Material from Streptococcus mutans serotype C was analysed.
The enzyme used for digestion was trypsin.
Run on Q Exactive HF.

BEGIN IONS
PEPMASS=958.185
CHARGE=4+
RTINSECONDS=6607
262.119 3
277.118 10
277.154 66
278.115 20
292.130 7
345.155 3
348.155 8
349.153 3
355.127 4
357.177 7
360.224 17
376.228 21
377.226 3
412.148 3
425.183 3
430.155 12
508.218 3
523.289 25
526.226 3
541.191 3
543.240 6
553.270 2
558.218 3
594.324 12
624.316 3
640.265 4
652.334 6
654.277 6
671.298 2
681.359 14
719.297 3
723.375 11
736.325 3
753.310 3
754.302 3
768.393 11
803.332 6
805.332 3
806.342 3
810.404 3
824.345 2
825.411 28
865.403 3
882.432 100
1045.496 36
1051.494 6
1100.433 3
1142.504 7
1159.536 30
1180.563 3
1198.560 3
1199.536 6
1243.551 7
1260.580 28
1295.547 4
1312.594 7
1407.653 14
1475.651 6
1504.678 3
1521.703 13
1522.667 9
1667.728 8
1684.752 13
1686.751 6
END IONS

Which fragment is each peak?
360.224 -> y3 +NVK, 594.324 -> y5 +AY, 681.359 -> y6 +S, 768.393 -> y7 +S, 825.411 -> y8 +G, 882.432 -> y9 +G, 1045.496 -> y10 +Y, 1159.536 -> y11 +N, 1260.580 -> y12 +T, 1407.653 -> y13 +F, 1521.703 -> y14 +N, 1684.752 -> y15 +Y, 277.154 -> b2 +YL, 376.228 -> b3 +V, 523.289 -> b4 +F, 652.334 -> b5 +E, 723.375 -> b6 +A, 810.404 -> b7 +S, 1198.560 -> b11, 1312.594 -> b12 +N, 1475.651 -> b13 +Y, 865.403 -> y9-NH3, 1142.504 -> y11-NH3, 1243.551 -> y12-NH3, 1504.678 -> y14-NH3, 1667.728 -> y15-NH3, 1051.494 -> b10-H2O, 1180.563 -> b11-H2O, 262.119 -> internal NF, 277.118 -> internal FE, 278.115 -> internal NY, 292.130 -> internal YQ, 348.155 -> internal FEA, 349.153 -> internal YQG, 357.177 -> internal DQI, 425.183 -> internal YNF, 430.155 -> internal QGED, 526.226 -> internal YNFT

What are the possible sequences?
YLVFEASTGTENYQGEDQIYNFTNYGGSSAYNVK (very strong, 99%)

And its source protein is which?
Levansucrase (ftf, P11701), residues 412 to 445.

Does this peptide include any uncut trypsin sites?
Count: 0.